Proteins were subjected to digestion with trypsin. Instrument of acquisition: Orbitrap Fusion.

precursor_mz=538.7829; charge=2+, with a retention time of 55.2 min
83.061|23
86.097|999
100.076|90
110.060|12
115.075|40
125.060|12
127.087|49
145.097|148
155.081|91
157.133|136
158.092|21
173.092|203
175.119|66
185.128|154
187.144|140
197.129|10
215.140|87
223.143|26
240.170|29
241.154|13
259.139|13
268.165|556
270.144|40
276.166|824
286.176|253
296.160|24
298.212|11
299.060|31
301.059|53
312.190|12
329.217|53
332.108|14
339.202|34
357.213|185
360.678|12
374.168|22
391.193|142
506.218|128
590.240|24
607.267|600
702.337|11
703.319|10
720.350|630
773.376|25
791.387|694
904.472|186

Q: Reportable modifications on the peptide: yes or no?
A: No modifications to list.

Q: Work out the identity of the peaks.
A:
- y(1) +R, 175.119
- y(2) +T, 276.166
- y(3) +D, 391.193
- y(4) +D, 506.218
- y(5) +T, 607.267
- y(6) +I, 720.350
- y(6)²⁺, 360.678
- y(7) +A, 791.387
- y(8) +L, 904.472
- b(2) +AT, 173.092
- b(3) +L, 286.176
- b(4) +A, 357.213
- y(1)-NH3, 158.092
- y(2)-NH3, 259.139
- y(3)-NH3, 374.168
- y(5)-NH3, 590.240
- y(6)-H2O, 702.337
- y(6)-NH3, 703.319
- y(7)-H2O, 773.376
- b(2)-H2O, 155.081
- b(3)-H2O, 268.165
- b(4)-H2O, 339.202
- a(2), 145.097
- a(4), 329.217
- internal LA-CO, 157.133
- internal LA, 185.128
- internal TL-CO, 187.144
- internal TL-H2O, 197.129
- internal TL, 215.140
- internal LAI, 298.212
- internal TDD, 332.108
- immonium L/I, 86.097

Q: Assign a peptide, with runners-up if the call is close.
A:
#1 ATLAITDDTR [0.99]